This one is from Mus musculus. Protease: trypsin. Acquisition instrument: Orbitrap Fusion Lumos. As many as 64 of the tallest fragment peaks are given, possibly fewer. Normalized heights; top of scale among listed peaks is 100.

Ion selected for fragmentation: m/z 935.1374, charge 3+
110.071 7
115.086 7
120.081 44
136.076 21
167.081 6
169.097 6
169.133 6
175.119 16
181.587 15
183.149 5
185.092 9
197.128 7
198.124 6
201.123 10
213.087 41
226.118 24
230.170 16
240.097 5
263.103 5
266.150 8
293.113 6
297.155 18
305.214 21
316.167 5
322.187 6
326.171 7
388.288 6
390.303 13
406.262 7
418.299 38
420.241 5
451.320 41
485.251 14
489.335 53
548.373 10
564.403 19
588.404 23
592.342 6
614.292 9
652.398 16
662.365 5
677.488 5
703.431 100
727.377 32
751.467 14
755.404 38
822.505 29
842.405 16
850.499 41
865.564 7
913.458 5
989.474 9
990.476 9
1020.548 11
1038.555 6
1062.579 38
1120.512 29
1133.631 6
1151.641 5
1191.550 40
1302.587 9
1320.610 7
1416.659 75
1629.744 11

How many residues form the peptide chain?
The peptide is 21 residues long.

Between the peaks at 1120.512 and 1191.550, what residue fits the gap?
Observed difference: 71.038. Matching residue: alanine (A). Residue mass: 71.037.

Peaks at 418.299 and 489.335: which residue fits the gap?
The distance between the peaks is 71.036, which fits the residue mass of alanine (A), 71.037.

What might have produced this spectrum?
(+304.21)-LAVDFPDLPDPQAMFDIEYFR
Match confidence: 99%

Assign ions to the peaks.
[(175.119, "y1"), (322.187, "y2"), (485.251, "y3"), (614.292, "y4"), (727.377, "y5"), (842.405, "y6"), (989.474, "y7"), (1120.512, "y8"), (1191.550, "y9"), (1416.659, "y11"), (418.299, "b1"), (489.335, "b2"), (588.404, "b3"), (703.431, "b4"), (850.499, "b5"), (1062.579, "b7"), (1302.587, "y10-NH3"), (390.303, "a1"), (822.505, "a5"), (185.092, "internal PD-CO"), (198.124, "internal PQ-CO"), (213.087, "internal PD"), (226.118, "internal PQ"), (263.103, "internal DF"), (293.113, "internal EY"), (297.155, "internal PQA"), (326.171, "internal PDL"), (120.081, "imm F"), (136.076, "imm Y"), (305.214, "whole tag"), (990.476, "y7 isotope")]

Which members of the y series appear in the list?
y1, y2, y3, y4, y5, y6, y7, y8, y9 and y11.

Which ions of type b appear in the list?
b1, b2, b3, b4, b5 and b7.

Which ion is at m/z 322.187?
m/z 322.187 is labelled y2, which refers to the last 2 residues (FR), charge 1+.

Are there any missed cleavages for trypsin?
None present.